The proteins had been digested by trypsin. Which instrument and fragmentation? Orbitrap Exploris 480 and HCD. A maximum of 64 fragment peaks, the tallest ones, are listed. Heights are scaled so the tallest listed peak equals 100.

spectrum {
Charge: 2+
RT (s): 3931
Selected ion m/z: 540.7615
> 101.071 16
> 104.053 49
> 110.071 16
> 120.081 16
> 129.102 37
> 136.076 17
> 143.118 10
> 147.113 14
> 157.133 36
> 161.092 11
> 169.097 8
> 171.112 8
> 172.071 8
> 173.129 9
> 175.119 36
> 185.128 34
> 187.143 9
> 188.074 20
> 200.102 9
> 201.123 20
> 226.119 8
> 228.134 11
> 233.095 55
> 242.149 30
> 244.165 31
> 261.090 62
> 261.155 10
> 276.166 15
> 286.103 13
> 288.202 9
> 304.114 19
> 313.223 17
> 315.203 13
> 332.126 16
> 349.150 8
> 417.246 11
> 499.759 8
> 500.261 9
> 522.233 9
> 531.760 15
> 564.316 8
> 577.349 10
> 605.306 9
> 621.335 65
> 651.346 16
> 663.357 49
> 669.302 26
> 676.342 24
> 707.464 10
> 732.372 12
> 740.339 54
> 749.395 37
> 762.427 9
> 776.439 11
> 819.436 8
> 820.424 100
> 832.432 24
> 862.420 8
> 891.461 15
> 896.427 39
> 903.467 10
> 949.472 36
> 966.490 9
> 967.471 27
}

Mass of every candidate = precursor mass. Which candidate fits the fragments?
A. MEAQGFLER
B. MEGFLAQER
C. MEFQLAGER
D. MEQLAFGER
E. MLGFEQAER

Option A. b and y ions with a match: 9 for A, 4 for B, 4 for C, 4 for D and 2 for E.

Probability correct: 99%
Assignments: 101.071 -> immonium Q | 104.053 -> immonium M | 120.081 -> immonium F | 175.119 -> y1 | 233.095 -> a2 | 261.090 -> b2 | 332.126 -> b3 | 417.246 -> y3 | 531.760 -> prec-H2O(2+) | 564.316 -> y4 | 621.335 -> y5 | 732.372 -> y6-NH3 | 749.395 -> y6 | 820.424 -> y7 | 949.472 -> y8
Looks chimeric with: IAGVAFEM[Oxidation]AR (2+, m/z 540.78): 185.128 -> b2 | 242.149 -> b3 | 522.233 -> y4 | 669.302 -> y5 | 740.339 -> y6 | 896.427 -> y8 | 967.471 -> y9